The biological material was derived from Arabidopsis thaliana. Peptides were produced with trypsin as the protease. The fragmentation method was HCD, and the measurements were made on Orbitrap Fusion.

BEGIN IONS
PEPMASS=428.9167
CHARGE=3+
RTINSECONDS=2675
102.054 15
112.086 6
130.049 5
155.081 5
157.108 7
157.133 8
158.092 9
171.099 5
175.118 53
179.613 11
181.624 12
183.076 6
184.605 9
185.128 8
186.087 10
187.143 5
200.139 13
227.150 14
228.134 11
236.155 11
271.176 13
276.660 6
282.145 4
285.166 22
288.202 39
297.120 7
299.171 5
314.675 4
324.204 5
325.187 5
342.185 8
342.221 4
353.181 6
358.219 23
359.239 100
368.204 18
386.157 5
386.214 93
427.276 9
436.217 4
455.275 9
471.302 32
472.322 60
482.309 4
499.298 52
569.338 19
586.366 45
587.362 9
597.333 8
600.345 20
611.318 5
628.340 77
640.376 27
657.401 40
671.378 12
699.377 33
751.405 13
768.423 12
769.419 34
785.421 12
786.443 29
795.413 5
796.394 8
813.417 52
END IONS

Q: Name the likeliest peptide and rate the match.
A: RQTIEANLALR, probability 0.99

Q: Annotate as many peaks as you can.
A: immonium E at 102.054, immonium R-NH3 at 112.086, y1-H2O at 157.108, internal LA-CO at 157.133, y1-NH3 at 158.092, y1 at 175.118, b3-H2O++ at 184.605, internal LA at 185.128, internal AN at 186.087, internal NL-CO at 200.139, internal NL at 228.134, y2-NH3 at 271.176, b2 at 285.166, y2 at 288.202, internal ANL at 299.171, b5++ at 314.675, a3 at 358.219, y3 at 359.239, b3-H2O at 368.204, b3 at 386.214, a4 at 471.302, y4 at 472.322, b4 at 499.298, y5-NH3 at 569.338, y5 at 586.366, a5 at 600.345, b5-NH3 at 611.318, b5 at 628.340, y6-NH3 at 640.376, y6 at 657.401, a6 at 671.378, b6 at 699.377, y7-NH3 at 769.419, a7 at 785.421, y7 at 786.443, b7-H2O at 795.413, b7-NH3 at 796.394, b7 at 813.417

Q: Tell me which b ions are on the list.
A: b2, b3, b4, b5, b6 and b7.

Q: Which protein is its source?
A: ATP synthase epsilon chain, chloroplastic (atpE, P09468), residues 110 to 120.

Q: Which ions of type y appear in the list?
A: y1, y2, y3, y4, y5, y6 and y7.

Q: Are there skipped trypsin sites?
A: Yes, 1: after R1.